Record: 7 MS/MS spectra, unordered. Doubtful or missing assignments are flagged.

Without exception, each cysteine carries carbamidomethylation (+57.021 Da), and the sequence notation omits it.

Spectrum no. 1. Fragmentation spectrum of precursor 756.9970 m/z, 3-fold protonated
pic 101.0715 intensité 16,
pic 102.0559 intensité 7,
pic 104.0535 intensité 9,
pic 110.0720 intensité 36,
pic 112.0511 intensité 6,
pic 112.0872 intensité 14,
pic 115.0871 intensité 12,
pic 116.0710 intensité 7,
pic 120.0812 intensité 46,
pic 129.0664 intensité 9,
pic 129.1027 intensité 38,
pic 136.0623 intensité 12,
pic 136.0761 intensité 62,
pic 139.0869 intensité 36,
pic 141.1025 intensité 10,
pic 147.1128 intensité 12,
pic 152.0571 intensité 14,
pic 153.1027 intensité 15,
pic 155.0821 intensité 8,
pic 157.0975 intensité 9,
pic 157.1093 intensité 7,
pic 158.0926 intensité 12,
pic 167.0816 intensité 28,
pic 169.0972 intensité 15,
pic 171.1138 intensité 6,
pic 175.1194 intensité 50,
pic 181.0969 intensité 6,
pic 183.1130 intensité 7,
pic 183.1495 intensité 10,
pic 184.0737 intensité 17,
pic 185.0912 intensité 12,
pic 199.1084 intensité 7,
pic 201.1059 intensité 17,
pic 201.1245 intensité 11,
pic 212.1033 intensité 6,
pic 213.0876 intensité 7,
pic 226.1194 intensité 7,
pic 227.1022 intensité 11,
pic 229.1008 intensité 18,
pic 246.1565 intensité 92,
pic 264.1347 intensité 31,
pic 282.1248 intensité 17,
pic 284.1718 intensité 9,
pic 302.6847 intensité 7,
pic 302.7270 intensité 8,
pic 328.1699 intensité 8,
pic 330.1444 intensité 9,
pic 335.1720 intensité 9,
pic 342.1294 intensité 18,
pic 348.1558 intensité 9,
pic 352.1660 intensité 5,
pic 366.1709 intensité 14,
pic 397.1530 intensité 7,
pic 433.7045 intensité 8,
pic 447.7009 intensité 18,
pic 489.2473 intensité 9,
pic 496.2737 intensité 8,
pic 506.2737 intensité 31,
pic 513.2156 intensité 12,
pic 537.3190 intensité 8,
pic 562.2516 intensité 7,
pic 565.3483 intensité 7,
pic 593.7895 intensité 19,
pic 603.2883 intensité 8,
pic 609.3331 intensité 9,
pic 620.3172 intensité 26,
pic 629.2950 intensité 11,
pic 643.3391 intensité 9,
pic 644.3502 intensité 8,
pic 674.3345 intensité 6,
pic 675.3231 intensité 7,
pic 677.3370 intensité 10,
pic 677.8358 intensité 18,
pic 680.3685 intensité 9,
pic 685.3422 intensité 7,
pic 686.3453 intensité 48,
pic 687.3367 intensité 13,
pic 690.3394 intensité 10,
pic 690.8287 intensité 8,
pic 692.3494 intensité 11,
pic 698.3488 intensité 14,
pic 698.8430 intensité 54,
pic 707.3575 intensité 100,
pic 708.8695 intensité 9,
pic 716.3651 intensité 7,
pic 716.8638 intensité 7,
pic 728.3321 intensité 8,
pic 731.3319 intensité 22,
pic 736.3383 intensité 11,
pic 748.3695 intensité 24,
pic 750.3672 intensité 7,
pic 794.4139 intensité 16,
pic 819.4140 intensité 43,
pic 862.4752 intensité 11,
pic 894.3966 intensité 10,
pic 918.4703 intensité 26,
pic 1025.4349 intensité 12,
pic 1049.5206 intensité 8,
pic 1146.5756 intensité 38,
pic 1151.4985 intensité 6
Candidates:
1. S[+79.9663]PPAMQHYMPMVAQNPYAR, probability 0.99
Modifications: phosphorylation on S1; Error: +0.5 ppm; Backbone bonds with an ion: 8 of 18; Order not shown by the fragments: S1-M9, M11-V12, P16-Y17
Fragment assignments: 101.0715 imm. Q, 104.0535 imm. M, 110.0720 imm. H, 112.0872 imm. R-NH3, 136.0761 imm. Y, 157.1093 y1-H2O+, 158.0926 y1-NH3+, 167.0816 b2-H3PO4+, 175.1194 y1+, 246.1565 y2+, 264.1347 b3-H3PO4+, 328.1699 int. PMV, 335.1720 b4-H3PO4+, 366.1709 b7-H3PO4++, 447.7009 b8-H3PO4++, 489.2473 y4-NH3+, 506.2737 y4+, 603.2883 y5-NH3+, 620.3172 y5+, 731.3319 b7-H3PO4+, 748.3695 y6+, 819.4140 y7+, 894.3966 b8-H3PO4+, 1025.4349 b9-H3PO4+, 1049.5206 y9+, 1146.5756 y10+

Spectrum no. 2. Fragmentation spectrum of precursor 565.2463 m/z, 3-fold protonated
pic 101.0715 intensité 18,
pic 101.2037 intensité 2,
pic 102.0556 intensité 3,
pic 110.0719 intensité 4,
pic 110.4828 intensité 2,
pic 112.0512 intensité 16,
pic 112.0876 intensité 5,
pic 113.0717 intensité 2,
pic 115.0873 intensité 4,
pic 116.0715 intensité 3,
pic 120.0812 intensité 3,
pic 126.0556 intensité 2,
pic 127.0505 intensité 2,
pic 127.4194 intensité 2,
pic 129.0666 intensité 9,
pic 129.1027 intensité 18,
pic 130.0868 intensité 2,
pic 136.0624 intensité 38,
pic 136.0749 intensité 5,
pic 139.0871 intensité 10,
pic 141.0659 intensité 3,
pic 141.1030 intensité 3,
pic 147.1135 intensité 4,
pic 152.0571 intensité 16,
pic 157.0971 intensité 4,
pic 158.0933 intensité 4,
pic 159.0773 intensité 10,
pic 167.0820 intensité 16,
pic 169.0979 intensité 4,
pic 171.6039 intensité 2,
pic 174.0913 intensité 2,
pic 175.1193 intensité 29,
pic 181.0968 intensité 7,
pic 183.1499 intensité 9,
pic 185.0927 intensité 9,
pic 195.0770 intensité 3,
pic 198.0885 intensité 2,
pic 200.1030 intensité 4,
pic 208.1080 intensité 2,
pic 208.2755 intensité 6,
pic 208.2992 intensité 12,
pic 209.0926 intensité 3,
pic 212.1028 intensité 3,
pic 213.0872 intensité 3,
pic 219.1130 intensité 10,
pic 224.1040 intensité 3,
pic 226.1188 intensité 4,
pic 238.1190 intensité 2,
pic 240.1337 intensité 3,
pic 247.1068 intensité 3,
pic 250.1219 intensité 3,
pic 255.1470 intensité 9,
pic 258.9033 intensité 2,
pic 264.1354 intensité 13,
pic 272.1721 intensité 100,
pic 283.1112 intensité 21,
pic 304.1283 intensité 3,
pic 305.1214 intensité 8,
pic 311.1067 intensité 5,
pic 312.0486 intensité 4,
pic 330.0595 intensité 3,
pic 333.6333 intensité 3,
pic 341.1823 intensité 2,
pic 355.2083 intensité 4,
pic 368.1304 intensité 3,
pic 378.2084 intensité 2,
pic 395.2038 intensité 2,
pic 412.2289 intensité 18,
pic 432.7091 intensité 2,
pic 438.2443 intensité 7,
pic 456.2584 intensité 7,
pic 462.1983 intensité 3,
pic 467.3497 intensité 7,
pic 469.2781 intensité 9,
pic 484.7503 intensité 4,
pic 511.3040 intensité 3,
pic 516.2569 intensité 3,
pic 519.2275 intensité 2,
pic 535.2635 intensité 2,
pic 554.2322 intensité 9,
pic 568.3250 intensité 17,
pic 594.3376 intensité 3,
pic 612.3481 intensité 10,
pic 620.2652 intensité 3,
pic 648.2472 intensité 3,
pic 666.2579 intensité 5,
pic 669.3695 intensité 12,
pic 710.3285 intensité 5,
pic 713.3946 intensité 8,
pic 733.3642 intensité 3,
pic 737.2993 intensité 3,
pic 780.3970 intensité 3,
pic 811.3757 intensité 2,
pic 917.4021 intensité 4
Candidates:
1. M[+15.9949]YGTGTGAQTGVTT[+79.9663]PR, probability 0.90
2. M[+15.9949]YGTGTGAQTGVT[+79.9663]TPR, probability 0.10
The doubt is over which residue is modified.
Modifications: oxidation on M1 and phosphorylation on T14; Error: -0.5 ppm; Backbone bonds with an ion: 7 of 15; Order not shown by the fragments: M1-Y2, T4-Q9, G11-V12, T13-T14
Fragment assignments under the best match: 101.0715 imm. Q, 112.0876 imm. R-NH3, 136.0749 imm. Y, 158.0933 y1-NH3+, 175.1193 y1+, 247.1068 b2-CH4SO+, 255.1470 y2-NH3+, 272.1721 y2+, 283.1112 a2+, 304.1283 b3-CH4SO+, 311.1067 b2+, 355.2083 y3-H3PO4+, 368.1304 b3+, 456.2584 y4-H3PO4+, 462.1983 b5-CH4SO+, 554.2322 y4+, 612.3481 y6-H3PO4+, 620.2652 b7-CH4SO+, 666.2579 b7-H2O+, 710.3285 y6+, 713.3946 y7-H3PO4+, 737.2993 b8-H2O+, 811.3757 y7+

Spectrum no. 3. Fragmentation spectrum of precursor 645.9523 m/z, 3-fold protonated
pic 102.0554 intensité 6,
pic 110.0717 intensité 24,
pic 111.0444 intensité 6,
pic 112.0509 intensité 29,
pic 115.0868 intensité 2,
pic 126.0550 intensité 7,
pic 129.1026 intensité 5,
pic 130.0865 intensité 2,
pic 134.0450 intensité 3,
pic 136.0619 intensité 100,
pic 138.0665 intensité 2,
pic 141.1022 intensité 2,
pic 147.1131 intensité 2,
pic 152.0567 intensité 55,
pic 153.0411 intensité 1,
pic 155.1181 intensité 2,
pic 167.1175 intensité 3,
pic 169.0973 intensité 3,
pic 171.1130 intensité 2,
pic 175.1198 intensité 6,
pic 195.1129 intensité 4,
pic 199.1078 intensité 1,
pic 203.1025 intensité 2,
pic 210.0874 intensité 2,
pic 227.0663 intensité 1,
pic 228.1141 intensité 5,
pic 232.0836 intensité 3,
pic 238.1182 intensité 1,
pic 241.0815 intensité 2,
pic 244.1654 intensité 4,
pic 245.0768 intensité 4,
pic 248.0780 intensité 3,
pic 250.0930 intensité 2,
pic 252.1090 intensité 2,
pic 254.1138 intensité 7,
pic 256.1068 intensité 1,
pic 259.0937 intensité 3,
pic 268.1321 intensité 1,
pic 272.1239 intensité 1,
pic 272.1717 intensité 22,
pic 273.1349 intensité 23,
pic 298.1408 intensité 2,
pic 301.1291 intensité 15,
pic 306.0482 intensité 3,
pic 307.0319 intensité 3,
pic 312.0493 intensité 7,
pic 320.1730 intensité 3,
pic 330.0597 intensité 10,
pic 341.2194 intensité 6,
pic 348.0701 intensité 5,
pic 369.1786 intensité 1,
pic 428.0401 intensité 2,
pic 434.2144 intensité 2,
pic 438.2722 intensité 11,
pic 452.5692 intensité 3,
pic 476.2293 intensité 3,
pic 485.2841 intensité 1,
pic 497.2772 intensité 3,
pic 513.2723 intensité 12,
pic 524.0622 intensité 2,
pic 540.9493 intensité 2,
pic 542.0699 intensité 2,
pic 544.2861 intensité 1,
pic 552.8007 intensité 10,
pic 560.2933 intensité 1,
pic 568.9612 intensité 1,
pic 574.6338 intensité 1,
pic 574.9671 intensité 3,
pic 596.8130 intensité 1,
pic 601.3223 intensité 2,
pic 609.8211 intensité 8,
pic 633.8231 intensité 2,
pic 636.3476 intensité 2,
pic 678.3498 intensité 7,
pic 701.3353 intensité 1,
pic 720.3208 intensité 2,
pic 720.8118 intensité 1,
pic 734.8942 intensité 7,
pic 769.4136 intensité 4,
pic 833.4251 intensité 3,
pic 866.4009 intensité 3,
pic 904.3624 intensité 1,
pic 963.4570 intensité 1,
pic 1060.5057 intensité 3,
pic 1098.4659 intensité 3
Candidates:
1. TTS[+79.9663]IHNPQSRPTPS[+79.9663]PR, probability 0.60
2. TTS[+79.9663]IHNPQSRPT[+79.9663]PSPR, probability 0.20
3. TTS[+79.9663]IHNPQS[+79.9663]RPTPSPR, probability 0.05
The doubt is over which residue is modified.
Fragment assignments under the best match: 110.0717 imm. H, 175.1198 y1+, 203.1025 b2+, 272.1239 b3-H3PO4+, 272.1717 y2+, 552.8007 b10-H3PO4++, 601.3223 b11-H3PO4++, 609.8211 y11-H3PO4++, 636.3476 y6-H3PO4+, 678.3498 y12-H3PO4++, 734.8942 y13-H3PO4++

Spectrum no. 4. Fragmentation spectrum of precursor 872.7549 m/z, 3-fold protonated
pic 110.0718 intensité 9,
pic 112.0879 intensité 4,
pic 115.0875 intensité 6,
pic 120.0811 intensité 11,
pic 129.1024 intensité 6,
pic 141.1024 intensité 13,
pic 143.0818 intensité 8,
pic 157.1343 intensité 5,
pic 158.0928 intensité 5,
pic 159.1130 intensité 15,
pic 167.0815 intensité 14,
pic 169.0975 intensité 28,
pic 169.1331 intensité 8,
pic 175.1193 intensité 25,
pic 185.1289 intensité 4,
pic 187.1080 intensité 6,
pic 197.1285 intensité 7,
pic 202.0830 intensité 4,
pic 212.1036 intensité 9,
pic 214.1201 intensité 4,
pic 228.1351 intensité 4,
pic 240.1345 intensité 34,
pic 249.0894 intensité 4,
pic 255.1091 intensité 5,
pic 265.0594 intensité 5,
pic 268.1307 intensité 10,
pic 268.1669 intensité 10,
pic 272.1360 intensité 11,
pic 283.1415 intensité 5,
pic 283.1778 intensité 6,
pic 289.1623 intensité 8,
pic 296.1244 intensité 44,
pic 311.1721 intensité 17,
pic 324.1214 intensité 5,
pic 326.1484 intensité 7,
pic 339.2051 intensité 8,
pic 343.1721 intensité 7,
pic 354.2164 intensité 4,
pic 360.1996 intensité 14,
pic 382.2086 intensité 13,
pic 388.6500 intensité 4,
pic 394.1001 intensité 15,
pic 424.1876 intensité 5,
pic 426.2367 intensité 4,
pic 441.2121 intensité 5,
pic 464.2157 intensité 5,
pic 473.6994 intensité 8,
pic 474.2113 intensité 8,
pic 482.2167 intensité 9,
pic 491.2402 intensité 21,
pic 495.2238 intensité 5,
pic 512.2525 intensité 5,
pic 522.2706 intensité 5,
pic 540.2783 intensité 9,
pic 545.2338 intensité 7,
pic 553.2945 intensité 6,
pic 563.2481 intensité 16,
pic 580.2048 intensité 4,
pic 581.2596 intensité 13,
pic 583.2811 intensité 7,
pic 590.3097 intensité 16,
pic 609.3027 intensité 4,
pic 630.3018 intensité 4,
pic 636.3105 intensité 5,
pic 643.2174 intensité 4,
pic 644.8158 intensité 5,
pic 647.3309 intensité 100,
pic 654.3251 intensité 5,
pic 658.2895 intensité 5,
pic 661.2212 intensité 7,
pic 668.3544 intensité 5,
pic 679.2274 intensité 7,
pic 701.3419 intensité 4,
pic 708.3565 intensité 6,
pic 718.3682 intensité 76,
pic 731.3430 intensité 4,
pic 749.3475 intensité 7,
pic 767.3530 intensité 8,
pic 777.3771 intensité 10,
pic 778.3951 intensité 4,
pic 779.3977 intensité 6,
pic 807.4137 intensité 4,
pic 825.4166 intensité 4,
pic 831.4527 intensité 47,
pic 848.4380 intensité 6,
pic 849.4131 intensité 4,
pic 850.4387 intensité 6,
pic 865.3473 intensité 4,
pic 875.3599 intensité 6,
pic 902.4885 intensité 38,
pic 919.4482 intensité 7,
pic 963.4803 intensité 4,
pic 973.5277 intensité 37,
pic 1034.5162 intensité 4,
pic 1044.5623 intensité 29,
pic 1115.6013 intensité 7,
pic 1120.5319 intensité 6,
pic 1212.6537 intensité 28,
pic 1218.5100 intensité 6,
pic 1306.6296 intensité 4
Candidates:
1. S[+79.9663]VPSEPSTPVAASNPAAAAIAGVMANR, probability 0.45
2. SVPS[+79.9663]EPSTPVAASNPAAAAIAGVMANR, probability 0.35
3. SVPSEPST[+79.9663]PVAASNPAAAAIAGVMANR, probability 0.10
4. SVPSEPS[+79.9663]TPVAASNPAAAAIAGVMANR, probability 0.10
The doubt is over which residue is modified.
Fragment assignments under the best match: 112.0879 imm. R-NH3, 115.0875 int. AA-CO, 143.0818 int. AA, 157.1343 int. AI-CO, 158.0928 y1-NH3+, 169.0975 b2-H3PO4+, 169.1331 int. VP-CO, 175.1193 y1+, 185.1289 int. AI, 197.1285 int. VP, 202.0830 int. SN, 212.1036 int. NP, 214.1201 int. AAA, 228.1351 int. AGV, 240.1345 int. PAA, 268.1669 int. PVA, 272.1360 y2-NH3+, 283.1415 int. NPA, 289.1623 y2+, 311.1721 int. PAAA, 339.2051 int. PVAA, 343.1721 y3-NH3+, 360.1996 y3+, 382.2086 int. PAAAA, 426.2367 int. PVAAS, 474.2113 y4-NH3+, 491.2402 y4+, 540.2783 int. PVAASN, 553.2945 int. PSTPVA, 580.2048 b5+, 590.3097 y5+, 630.3018 y6-NH3+, 647.3309 y6+, 701.3419 y7-NH3+, 718.3682 y7+, 767.3530 b8-H3PO4+, 831.4527 y8+, 902.4885 y9+, 963.4803 b10-H3PO4+, 973.5277 y10+, 1034.5162 b11-H3PO4+, 1044.5623 y11+, 1115.6013 y12+, 1212.6537 y13+, 1306.6296 b14-H3PO4+

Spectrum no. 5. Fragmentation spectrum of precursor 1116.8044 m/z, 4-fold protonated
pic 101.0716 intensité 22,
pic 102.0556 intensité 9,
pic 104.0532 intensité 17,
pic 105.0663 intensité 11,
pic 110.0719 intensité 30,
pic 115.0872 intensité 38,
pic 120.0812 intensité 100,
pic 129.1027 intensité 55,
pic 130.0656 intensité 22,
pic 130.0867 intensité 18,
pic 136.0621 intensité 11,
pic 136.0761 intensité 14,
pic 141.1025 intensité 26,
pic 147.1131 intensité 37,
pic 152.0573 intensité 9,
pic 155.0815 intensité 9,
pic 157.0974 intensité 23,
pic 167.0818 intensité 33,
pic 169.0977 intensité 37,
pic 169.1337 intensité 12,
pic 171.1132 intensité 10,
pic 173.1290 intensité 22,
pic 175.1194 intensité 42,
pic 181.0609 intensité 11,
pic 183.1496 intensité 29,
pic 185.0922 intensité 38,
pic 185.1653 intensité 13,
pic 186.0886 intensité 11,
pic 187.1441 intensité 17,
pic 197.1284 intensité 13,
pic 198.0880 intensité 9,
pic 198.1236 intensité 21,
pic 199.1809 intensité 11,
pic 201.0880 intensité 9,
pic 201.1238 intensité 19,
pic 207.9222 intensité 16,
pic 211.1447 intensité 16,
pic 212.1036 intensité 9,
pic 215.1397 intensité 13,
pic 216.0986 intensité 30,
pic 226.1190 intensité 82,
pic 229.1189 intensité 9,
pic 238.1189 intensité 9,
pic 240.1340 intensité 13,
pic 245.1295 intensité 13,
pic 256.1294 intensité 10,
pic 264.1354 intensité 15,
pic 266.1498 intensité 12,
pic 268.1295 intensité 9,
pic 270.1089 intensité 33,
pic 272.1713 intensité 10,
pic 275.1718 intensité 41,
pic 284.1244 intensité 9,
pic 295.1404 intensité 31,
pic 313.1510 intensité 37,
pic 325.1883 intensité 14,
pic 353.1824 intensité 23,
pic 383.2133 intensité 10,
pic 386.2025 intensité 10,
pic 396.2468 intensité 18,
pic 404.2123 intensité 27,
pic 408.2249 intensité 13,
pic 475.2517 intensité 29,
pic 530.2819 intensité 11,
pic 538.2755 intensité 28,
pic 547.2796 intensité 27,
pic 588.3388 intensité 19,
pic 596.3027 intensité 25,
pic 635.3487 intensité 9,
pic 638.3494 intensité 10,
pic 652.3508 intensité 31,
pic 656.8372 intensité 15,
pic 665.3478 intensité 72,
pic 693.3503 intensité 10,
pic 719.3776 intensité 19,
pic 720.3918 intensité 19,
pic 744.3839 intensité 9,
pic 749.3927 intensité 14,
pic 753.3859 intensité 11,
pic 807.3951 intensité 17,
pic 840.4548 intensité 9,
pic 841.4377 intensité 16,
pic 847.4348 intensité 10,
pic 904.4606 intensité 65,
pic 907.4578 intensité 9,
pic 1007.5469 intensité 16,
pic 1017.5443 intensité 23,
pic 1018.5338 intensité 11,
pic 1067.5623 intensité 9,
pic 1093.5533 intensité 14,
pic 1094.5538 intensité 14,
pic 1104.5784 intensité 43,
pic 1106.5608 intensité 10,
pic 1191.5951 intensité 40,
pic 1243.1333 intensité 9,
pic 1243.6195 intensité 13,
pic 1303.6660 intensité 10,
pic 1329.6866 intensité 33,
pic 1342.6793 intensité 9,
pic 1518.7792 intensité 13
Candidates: not identified

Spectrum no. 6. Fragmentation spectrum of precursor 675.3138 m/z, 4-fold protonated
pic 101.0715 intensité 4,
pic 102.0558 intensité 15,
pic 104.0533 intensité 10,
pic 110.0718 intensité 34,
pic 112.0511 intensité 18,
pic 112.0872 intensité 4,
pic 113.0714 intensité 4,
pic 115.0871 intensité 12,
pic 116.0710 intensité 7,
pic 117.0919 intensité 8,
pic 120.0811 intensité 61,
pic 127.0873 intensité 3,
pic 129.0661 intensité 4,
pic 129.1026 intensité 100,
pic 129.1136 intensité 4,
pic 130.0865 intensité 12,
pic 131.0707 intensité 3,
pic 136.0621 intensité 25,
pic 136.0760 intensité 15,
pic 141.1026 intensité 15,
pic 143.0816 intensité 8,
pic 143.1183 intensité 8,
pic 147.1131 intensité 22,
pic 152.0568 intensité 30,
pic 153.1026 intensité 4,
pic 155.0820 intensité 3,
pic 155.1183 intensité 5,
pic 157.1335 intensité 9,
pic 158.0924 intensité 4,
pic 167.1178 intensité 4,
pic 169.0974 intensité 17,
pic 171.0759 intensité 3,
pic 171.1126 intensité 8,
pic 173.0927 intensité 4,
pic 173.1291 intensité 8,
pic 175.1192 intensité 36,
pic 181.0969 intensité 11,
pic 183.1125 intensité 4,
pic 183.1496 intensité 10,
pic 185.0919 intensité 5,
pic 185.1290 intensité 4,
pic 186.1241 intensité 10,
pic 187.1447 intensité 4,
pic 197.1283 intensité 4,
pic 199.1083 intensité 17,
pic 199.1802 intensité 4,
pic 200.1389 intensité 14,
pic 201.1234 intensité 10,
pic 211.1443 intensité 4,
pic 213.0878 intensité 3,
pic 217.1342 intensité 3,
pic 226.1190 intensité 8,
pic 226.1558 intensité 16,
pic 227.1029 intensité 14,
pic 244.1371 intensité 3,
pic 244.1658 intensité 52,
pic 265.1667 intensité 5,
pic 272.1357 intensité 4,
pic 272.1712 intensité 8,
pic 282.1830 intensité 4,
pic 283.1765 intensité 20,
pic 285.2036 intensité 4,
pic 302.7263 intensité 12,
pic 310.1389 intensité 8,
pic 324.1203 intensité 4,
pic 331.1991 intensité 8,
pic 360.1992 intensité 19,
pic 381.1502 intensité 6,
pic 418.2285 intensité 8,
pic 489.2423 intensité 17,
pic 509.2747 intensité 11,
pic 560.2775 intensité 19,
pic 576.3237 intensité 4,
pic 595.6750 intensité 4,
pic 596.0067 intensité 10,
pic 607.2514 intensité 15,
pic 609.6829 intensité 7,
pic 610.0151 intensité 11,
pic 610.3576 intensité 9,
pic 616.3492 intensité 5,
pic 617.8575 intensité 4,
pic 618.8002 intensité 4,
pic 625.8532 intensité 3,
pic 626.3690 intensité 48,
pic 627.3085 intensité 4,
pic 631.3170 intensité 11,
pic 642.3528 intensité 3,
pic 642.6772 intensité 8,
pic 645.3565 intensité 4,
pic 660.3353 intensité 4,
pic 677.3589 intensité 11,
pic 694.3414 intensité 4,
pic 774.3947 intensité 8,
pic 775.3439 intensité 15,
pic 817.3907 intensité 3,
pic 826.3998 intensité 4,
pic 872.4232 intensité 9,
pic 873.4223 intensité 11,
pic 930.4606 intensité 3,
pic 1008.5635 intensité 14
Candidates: unassigned

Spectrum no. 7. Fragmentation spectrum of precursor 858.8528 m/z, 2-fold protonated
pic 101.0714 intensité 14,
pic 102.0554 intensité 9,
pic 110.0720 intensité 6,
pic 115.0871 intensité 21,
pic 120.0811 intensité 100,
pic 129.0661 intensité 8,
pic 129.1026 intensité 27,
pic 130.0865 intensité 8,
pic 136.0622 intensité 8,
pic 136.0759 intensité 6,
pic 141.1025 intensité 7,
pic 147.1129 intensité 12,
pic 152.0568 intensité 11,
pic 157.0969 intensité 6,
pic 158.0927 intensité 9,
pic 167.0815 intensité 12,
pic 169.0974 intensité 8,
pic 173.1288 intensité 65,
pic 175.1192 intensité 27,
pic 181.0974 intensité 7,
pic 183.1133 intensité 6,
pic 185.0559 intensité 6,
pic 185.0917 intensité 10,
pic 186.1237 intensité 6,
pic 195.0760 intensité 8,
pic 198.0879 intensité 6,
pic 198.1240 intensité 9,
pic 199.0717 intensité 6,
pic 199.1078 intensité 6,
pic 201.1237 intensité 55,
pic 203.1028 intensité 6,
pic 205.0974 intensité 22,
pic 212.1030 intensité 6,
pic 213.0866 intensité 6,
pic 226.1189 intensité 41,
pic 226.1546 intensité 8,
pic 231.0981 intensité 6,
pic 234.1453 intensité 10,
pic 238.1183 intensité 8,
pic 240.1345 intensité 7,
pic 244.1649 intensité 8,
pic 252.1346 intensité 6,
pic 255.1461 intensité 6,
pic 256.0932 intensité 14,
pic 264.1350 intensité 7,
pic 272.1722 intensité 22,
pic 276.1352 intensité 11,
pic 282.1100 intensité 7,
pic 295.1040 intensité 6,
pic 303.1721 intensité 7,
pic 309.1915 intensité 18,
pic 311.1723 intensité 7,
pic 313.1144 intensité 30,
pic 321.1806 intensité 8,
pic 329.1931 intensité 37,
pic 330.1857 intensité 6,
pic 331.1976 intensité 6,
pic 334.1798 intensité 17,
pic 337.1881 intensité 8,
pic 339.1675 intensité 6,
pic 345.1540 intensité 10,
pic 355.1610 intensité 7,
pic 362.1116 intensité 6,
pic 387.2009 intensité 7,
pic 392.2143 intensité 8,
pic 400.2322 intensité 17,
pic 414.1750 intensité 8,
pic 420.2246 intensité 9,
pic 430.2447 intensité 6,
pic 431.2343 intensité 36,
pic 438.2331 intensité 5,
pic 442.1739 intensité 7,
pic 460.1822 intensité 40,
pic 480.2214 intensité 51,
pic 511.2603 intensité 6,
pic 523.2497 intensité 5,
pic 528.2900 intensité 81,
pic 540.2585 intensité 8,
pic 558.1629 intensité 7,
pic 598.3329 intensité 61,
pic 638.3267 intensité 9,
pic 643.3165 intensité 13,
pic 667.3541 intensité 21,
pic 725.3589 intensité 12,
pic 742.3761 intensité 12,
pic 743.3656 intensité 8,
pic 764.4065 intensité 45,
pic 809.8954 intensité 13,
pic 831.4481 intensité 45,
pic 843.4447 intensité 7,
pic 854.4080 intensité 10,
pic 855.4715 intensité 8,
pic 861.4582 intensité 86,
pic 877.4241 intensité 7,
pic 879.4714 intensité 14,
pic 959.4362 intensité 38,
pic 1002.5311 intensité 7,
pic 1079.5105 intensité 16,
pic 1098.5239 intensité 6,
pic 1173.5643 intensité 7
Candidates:
1. SLFGAS[+79.9663]DPPS[+79.9663]PTAGPR, probability 0.85
2. S[+79.9663]LFGASDPPS[+79.9663]PTAGPR, probability 0.10
The doubt is over which residue is modified.
Modifications: phosphorylation on S6 and phosphorylation on S10; Error: -2.7 ppm; Backbone bonds with an ion: 7 of 15; Order not shown by the fragments: S1-L2, F3-D7, P8-S10, P11-T12
Fragment assignments under the best match: 101.0714 int. GA-CO, 120.0811 imm. F, 129.0661 int. GA, 158.0927 y1-NH3+, 173.1288 a2+, 175.1192 y1+, 181.0974 int. PT-H2O, 183.1133 b2-H2O+, 185.0917 int. DP-CO, 199.1078 int. PT, 201.1237 b2+, 205.0974 int. FG, 213.0866 int. DP, 226.1189 int. AGP, 255.1461 y2-NH3+, 272.1722 y2+, 276.1352 int. FGA, 329.1931 y3+, 330.1857 b3-H2O+, 362.1116 int. PPS[+79.9663], 387.2009 b4-H2O+, 400.2322 y4+, 431.2343 y9-H3PO4++, 480.2214 y9++, 598.3329 y6+, 667.3541 y7-H3PO4+, 764.4065 y8-H3PO4+, 854.4080 b9-H3PO4+, 861.4582 y9-H3PO4+, 959.4362 y9+

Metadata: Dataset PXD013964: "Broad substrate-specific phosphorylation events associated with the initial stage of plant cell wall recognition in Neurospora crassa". The sample derives from Neurospora crassa. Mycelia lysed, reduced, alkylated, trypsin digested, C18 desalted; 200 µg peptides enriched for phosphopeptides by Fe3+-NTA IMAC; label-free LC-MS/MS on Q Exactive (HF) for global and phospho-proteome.